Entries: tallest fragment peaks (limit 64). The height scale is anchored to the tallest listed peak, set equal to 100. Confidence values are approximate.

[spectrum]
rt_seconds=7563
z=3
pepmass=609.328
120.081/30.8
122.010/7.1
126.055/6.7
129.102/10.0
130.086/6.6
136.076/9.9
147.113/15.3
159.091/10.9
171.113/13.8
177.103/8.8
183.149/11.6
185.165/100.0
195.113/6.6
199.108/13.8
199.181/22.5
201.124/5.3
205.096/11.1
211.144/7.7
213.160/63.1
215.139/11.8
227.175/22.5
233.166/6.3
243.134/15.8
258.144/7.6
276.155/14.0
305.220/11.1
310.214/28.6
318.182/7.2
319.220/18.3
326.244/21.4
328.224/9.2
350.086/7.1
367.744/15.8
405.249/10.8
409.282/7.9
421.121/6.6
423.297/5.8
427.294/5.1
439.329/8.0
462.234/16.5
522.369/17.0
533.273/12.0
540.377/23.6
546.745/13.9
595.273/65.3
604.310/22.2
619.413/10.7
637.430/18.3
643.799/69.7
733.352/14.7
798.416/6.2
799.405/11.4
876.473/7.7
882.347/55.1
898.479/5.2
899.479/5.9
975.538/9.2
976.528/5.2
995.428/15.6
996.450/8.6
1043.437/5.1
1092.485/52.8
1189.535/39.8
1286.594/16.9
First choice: VILITPPPLC(mmts)EAAWEK
Certainty: 99%
PTMs: methylthio (MMTS) blocking on C10
Molecular formula: C85H136N18O22S2
Calculated mass: 1824.9518 Da
Organism: Rattus norvegicus
Observed mass: 1824.962 Da
Residues the ladder does not order: V1-I2
Identified fragments: y1-H2O 129.102; y1-NH3 130.086; y1 147.113; immonium W 159.091; TP-CO internal 171.113; PL-CO internal 183.149; a2 185.165; PP internal 195.113; TP internal 199.108; IL-CO internal 199.181; PL internal 211.144; b2 213.160; IT internal 215.139; IL internal 227.175; y2-H2O 258.144; y2 276.155; LIT-H2O internal 310.214; b3 326.244; LIT internal 328.224; C(mmts)EA internal 350.086; PPPL internal 405.249; C(mmts)EAA internal 421.121; b4 439.329; y3 462.234; b5-H2O 522.369; y4 533.273; b5 540.377; y9²⁺ 546.745; y10²⁺ 595.273; y5 604.310; b6-H2O 619.413; b6 637.430; y11²⁺ 643.799; y6 733.352; y7 882.347; y8 995.428; y9 1092.485; y10 1189.535; y11 1286.594

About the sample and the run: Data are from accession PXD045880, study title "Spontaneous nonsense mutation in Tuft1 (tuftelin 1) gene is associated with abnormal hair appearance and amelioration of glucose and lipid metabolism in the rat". Derived from Rattus norvegicus. The study asks how a spontaneous nonsense mutation in the Tuft1 gene, found in the BXH6 recombinant inbred rat strain, affects glucose and lipid metabolism. Liver proteomes of four wild-type and four Tuft1 mutant BXH6 rats were compared by label-free DDA proteomics. Sample conditions: strain: BXH6 recombinant inbred; material: liver; genotype: wild type. The digestion used trypsin. The instrument was Orbitrap Exploris 480, and the fragmentation method was HCD.